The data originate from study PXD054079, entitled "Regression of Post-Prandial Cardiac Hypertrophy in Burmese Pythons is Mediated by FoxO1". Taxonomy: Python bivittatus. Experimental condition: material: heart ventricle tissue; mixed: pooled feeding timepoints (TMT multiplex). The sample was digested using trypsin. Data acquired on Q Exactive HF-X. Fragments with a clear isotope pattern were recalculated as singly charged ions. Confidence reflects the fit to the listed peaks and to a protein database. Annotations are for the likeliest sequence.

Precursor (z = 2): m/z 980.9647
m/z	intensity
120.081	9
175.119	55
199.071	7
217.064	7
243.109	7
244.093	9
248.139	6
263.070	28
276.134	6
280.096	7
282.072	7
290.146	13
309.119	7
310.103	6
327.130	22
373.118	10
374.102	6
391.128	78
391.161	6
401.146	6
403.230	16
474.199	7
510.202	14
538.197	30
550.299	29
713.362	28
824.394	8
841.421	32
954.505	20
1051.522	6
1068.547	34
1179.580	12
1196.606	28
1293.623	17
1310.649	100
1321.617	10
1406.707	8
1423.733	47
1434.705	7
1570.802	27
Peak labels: y1 +R 175.12; y2 +D 290.15; y3 +L 403.23; y4 +F 550.30; y5 +Y 713.36; y6 +Q 841.42; y7 +I 954.51; y8 +N 1068.55; y9 +Q 1196.61; y10 +N 1310.65; y11 +I 1423.73; y12 +F 1570.80; b2 +M[Oxidation]D 263.07; b3 +Q 391.13; b4 +F 538.20; y6-17 824.39; y8-17 1051.52; y9-17 1179.58; y10-17 1293.62; y11-17 1406.71; b2-64 199.07; b3-64 327.13; b3-18 373.12; b3-17 374.10; b4-64 474.20; a4 510.20; internal NQ 243.11; internal DQ 244.09; internal QF-28 248.14; internal QF 276.13; internal DQF 391.16; imm. F 120.08
Likeliest peptide: M[Oxidation]DQFINQNIQYFLDR
Conf.: 0.99
Modifications: oxidation on M1
Error: -0.0 ppm
Cleavages seen: 13 of 14
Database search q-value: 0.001
Protein's organism: Python bivittatus
Observed mass: 1959.915 Da